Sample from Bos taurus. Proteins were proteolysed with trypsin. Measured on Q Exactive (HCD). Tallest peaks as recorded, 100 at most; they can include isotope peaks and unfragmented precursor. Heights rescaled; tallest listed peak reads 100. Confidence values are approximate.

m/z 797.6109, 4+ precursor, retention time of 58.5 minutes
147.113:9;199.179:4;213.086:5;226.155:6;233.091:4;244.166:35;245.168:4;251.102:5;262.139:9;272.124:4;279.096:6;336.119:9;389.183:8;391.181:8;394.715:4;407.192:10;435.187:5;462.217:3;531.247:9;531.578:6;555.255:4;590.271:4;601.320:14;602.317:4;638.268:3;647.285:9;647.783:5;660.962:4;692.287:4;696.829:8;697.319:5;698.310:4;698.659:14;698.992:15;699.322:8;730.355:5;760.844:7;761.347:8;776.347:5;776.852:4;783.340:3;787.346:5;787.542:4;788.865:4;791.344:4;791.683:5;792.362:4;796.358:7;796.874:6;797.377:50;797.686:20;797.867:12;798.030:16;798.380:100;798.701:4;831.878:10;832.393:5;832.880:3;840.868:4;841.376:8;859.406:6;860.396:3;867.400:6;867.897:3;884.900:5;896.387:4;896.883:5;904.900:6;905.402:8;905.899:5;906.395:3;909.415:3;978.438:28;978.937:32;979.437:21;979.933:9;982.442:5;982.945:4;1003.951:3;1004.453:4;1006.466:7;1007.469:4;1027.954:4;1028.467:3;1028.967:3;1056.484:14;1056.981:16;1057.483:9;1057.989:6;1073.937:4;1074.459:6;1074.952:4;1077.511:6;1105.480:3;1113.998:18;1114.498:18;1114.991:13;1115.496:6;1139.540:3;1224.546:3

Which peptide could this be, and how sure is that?
  HFSEHPGTSQANVQAAATEM(+15.99)AFEEPIDEK, probability 0.99

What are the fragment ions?
147.113 y1, 391.181 y3, 531.247 b15+++, 531.578 b15+++ iso1, 590.271 b11++, 601.320 y5, 638.268 b5, 647.285 b12++, 647.783 b12++ iso1, 696.829 b13++, 730.355 y6, 760.844 b14++, 761.347 b14++ iso1, 787.346 b15-H2O++, 831.878 b16++, 859.406 y7, 867.400 b17++, 867.897 b17++ iso1, 909.415 b18-NH3++, 982.442 b19++, 982.945 b19++ iso1, 1006.466 y8, 1007.469 y8 iso1, 1077.511 y9, 1224.546 y10